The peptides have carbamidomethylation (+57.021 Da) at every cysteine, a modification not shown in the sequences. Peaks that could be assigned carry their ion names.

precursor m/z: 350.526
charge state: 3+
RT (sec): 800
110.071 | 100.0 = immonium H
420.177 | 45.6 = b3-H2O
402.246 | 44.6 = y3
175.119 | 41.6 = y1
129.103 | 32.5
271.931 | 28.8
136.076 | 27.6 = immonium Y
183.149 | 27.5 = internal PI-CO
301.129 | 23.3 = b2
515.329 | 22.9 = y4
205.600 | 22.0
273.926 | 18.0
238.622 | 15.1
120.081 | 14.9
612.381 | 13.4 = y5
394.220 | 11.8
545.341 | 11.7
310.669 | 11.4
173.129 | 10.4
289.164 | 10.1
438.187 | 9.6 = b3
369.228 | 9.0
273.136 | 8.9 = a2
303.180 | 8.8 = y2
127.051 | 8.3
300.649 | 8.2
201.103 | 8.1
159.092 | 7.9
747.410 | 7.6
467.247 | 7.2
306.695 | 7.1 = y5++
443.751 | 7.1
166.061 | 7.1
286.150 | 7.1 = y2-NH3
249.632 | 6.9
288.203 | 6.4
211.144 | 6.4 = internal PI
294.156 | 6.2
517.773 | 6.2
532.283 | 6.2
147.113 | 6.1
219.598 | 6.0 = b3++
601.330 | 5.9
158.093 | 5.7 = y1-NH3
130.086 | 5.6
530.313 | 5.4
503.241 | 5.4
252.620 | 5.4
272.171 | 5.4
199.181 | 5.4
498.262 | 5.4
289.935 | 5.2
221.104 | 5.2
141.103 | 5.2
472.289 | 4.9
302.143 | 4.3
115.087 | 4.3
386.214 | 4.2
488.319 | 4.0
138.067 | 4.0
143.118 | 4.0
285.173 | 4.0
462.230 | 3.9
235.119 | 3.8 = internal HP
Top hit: HYHPIVQR (0.99)
Molecular formula: C48H72N16O11
Theoretical neutral mass: 1048.5566 Da
Share of listed intensity explained: 51%
Backbone bonds with an ion: 6 of 7
Protein match: Nucleolar complex protein 3 homolog (NOC3L, Q8WTT2)
Protein positions: 699-706
Species: Homo sapiens
Order not fixed by the main ion series: H1-Y2

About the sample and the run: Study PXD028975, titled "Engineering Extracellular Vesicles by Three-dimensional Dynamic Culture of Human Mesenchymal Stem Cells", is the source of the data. Organism(s): Homo sapiens. Conditions of this sample: strain: primary bone marrow mesenchymal stem cells; material: extracellular vesicles from conditioned medium; treatment: 3D dynamic aggregate culture; medium: alpha-MEM with 10% EV-depleted fetal bovine serum; extract: PEG precipitation, S-trap digest, high pH reversed-phase fractionation. enzyme=trypsin. The experiment used Q Exactive HF as its mass spectrometer.